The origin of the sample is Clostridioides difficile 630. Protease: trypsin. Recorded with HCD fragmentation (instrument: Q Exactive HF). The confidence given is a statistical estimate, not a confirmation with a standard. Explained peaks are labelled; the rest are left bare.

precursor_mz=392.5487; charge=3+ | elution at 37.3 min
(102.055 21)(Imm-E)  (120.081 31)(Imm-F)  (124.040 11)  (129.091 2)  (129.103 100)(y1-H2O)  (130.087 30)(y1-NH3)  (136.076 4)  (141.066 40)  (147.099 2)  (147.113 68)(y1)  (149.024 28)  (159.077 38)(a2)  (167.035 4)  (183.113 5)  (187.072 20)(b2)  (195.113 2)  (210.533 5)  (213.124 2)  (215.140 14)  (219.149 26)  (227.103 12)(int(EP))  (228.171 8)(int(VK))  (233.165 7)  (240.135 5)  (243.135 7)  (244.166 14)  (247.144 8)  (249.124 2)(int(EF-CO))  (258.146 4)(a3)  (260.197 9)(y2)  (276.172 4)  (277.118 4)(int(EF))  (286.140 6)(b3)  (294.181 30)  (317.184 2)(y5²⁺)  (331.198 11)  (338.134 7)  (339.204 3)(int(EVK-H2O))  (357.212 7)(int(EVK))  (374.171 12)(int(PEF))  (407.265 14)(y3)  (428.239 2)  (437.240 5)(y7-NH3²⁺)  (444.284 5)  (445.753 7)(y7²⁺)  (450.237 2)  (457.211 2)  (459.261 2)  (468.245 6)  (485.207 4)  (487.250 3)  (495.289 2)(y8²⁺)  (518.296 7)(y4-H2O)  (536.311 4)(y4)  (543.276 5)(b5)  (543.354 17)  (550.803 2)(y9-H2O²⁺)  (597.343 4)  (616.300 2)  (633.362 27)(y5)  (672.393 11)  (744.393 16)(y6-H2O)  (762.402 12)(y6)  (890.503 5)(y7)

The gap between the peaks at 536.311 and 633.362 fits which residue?
A residue mass of 97.053, that of proline (P), matches the observed gap of 97.051.

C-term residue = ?
Lysine, symbol K.

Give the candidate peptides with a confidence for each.
  GEVKEPEFIK, 0.99

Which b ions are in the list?
b2, b3 and b5.

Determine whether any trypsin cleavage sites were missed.
1 skipped, after K4.

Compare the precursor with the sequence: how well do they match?
Theory gives m/z 392.5484; the error is then +0.7 ppm.